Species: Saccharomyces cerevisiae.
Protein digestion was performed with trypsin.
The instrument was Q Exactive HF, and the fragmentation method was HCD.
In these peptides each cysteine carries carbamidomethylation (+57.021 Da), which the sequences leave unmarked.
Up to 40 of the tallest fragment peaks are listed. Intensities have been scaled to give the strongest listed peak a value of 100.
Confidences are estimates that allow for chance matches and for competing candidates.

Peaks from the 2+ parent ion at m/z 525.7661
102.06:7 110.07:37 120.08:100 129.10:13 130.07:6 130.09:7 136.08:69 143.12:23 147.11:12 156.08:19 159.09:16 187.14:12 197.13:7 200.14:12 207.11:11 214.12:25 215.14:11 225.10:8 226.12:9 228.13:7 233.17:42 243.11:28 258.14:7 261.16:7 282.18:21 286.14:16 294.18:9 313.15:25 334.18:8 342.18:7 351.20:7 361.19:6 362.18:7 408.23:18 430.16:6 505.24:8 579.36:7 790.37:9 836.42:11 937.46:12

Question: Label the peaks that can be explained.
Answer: 156.08 [y1]; 243.11 [y2]; 342.18 [y3]; 505.24 [y4]; 790.37 [y7]; 261.16 [b2]; 225.10 [y2-H2O]; 233.17 [a2]; 286.14 [int LDG]; 334.18 [int GIY]; 110.07 [imm(H)]; 120.08 [imm(F)]; 136.08 [imm(Y)]

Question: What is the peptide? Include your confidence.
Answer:
1. FLDGIYVSH [99%]